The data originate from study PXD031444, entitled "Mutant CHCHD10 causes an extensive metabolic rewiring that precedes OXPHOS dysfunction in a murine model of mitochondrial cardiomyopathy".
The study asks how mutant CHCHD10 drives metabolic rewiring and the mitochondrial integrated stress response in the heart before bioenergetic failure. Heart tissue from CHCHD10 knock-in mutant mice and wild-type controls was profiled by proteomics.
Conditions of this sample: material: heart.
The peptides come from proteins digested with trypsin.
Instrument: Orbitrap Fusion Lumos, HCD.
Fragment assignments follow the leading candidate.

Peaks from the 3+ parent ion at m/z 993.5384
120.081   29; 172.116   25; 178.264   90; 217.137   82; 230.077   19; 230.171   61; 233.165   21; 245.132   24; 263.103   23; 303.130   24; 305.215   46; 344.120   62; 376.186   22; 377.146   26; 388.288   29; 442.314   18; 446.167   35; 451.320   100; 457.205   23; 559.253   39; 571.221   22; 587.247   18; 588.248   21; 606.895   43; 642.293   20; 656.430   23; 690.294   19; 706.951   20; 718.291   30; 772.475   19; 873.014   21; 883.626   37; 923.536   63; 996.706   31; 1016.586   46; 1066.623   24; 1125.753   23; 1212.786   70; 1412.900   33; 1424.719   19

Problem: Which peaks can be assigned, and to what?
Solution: 451.320 -> y1, 883.626 -> y2, 442.314 -> y2 2+, 996.706 -> y3, 1125.753 -> y4, 1212.786 -> y5, 606.895 -> y5 2+, 656.430 -> y6 2+, 1412.900 -> y7, 706.951 -> y7 2+, 772.475 -> y8 2+, 873.014 -> y10 2+, 923.536 -> y11 2+, 1016.586 -> y13 2+, 245.132 -> b2, 588.248 -> b6, 571.221 -> b6-NH3, 718.291 -> b7-NH3, 217.137 -> a2, 230.077 -> int ND, 263.103 -> int DF, 303.130 -> int TNS, 344.120 -> int GGND, 376.186 -> int DFL, 377.146 -> int NDF, 120.081 -> imm. F, 305.215 -> intact tag

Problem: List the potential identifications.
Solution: MLGGNDFLVSVTNSMTVSELK(tmtpro)K(tmtpro), 90%

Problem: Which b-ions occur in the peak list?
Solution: b2 and b6.